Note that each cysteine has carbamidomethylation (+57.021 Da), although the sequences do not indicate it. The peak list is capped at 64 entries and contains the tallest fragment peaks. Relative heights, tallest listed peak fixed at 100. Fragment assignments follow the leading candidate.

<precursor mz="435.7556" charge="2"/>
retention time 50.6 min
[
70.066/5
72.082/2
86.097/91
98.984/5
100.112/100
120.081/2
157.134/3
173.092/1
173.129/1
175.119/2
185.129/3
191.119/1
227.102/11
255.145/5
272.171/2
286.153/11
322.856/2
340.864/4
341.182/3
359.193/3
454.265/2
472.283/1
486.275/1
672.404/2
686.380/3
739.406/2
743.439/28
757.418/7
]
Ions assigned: imm(P) = 70.066, imm(L/I) = 86.097, a2 = 157.134, y1 = 175.119, b2 = 185.129, internal-ATPA = 341.182, b5 = 454.265, y6 = 686.380, y7-H2O = 739.406, y7 = 757.418
Leading candidate: LATPAEIR
Probability correct: 95%
Modified residues: none
Molecular formula: C38H67N11O12
Calculated mass: 869.4971 Da
Precursor error: -0.5 ppm
Bonds covered: 4 of 7
Measured neutral mass: 869.497 Da

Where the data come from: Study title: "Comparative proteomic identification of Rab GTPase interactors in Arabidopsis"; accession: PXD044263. Sampled organism(s): Arabidopsis thaliana. Sample conditions: strain: Col-0; material: roots; treatment: naphthyl acetic acid; dose: 5 µM; time: 3 days after treatment (17 days growth); medium: 0.3x Murashige and Skoog, 1% sucrose, liquid; extract: anti-GFP co-immunoprecipitation of crosslinked microsomes. Peptides were produced with trypsin as the protease. The mass spectrometer used for acquisition was Q Exactive.